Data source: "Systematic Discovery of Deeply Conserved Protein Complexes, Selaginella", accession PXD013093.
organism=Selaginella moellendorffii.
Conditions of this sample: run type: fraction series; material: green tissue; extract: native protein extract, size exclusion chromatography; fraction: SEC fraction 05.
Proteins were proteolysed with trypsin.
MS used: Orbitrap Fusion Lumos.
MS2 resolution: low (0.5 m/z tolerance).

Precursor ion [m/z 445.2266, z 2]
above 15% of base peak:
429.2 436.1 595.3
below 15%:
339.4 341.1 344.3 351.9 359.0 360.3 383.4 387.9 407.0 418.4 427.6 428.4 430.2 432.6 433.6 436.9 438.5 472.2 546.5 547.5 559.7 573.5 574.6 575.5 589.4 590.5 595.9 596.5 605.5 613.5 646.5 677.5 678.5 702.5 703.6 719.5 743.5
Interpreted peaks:
418.4 y4+
546.5 y5+ +Q
677.5 y6+ +M
339.4 y6++
387.9 y7++ +P
344.3 b3+ +DPM
472.2 b4+ +Q
743.5 b7+ +TGL
547.5 y5+ isotope
678.5 y6+ isotope
Proposed peptide: DPMQTGLK
Probability: 0.99
Modified residues: none | Calculated mass: 888.4375 Da | Error: +1.3 ppm | Bonds covered: 5 of 7 | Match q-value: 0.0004 | Protein match: ATP synthase subunit alpha (atp1, F2YIA2) | Protein positions: 147-154